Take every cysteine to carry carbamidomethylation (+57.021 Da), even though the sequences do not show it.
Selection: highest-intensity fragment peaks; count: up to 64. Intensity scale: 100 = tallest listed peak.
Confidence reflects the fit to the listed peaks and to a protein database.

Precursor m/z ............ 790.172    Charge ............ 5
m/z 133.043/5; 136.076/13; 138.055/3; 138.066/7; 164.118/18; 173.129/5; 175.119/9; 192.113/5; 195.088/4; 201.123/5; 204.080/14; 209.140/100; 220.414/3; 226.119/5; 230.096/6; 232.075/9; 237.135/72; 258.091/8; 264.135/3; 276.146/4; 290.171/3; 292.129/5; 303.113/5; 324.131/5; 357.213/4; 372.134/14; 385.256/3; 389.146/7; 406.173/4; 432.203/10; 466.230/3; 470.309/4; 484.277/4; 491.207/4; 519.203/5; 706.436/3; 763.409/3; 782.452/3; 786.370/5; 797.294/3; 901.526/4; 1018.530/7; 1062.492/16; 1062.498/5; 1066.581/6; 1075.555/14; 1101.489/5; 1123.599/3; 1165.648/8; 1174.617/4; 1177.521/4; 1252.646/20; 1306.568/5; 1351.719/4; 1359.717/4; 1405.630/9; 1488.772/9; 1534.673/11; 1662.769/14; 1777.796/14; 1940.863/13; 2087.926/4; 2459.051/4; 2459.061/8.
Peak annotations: 209.140 [a2], 237.135 [b2], 1062.492 [y8], 1777.796 [y14], 372.134 [internal PCN], 1662.769 [y13], 136.076 [imm Y], 1940.863 [y15], 1534.673 [y12], 432.203 [y3], 175.119 [y1], 1488.772 [b13], 1405.630 [y11], 1165.648 [b10], 258.091 [internal PC], 230.096 [internal PC-CO], 786.370 [y6-NH3], 1306.568 [y10], 519.203 [internal PCNF], 324.131 [internal HGE], 133.043 [imm C(cam)], 1101.489 [y17(2+)], 173.129 [internal SL-CO], 201.123 [internal SL], 2459.051 [y19], 1177.521 [y9], 1359.717 [b12], 195.088 [internal HG], 470.309 [internal SLLR], 2087.926 [y16], 357.213 [internal KEV], 706.436 [b6], 797.294 [internal PCNFYD]
Suggested sequence: HVSLLRPSQFHGEPCNFYDKEVEDCVTNRPCR (secure, 99%)
Modified residues: only the fixed ones
Molecular formula: C168H256N52O53S3
Explained intensity: 68%
Taxon: Equus caballus
Precursor neutral mass: 3945.824 Da
Looks chimeric with: QYNVGPSASQYPLR, charge 2, m/z 790.40; its peaks: 292.129 [b2], 385.256 [y3], 406.173 [b3], 763.409 [y6], 1018.530 [y9], 1075.555 [y10], 1174.617 [y11]

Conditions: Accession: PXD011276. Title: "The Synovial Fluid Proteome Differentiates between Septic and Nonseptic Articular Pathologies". The sample was sourced from Equus caballus. The sample: material: synovial fluid; health: osteoarthritis; extract: ProteoMiner low-abundance protein enrichment, on-bead tryptic digest. Proteins were cut into peptides with trypsin. Instrument: Q Exactive.